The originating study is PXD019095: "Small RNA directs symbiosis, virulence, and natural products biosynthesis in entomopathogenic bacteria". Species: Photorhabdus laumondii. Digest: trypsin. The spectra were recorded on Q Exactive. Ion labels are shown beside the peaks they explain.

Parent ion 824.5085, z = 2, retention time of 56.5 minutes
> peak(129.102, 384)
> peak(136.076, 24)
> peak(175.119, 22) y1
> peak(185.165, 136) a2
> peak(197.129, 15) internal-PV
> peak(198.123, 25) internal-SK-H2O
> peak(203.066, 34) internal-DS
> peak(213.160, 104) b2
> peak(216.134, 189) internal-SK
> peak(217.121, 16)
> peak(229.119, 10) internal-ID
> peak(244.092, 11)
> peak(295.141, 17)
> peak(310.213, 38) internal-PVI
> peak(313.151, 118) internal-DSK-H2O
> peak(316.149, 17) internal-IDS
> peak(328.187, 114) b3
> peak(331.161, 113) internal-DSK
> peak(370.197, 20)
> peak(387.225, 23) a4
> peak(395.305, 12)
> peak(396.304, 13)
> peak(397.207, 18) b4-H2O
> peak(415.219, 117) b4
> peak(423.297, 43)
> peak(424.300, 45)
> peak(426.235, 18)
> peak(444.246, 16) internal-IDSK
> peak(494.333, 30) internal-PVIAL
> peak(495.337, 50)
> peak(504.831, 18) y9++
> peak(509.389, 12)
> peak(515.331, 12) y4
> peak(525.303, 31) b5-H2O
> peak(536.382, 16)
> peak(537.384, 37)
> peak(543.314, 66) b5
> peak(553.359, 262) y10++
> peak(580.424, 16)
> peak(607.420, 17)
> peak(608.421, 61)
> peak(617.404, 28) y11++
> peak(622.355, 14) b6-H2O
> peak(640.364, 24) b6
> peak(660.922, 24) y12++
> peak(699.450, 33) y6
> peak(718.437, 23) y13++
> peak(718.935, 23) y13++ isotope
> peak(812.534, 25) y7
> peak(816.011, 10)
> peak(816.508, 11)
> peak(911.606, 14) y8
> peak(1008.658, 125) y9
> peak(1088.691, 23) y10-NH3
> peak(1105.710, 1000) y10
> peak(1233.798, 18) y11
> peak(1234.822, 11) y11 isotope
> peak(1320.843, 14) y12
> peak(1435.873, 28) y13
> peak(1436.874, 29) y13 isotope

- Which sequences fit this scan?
  VIDSKPPVIALNILR
Reliability: near certain

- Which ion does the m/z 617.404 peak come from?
  m/z 617.404 is due to y11++, that is, the last 11 residues (KPPVIALNILR), charge 2+.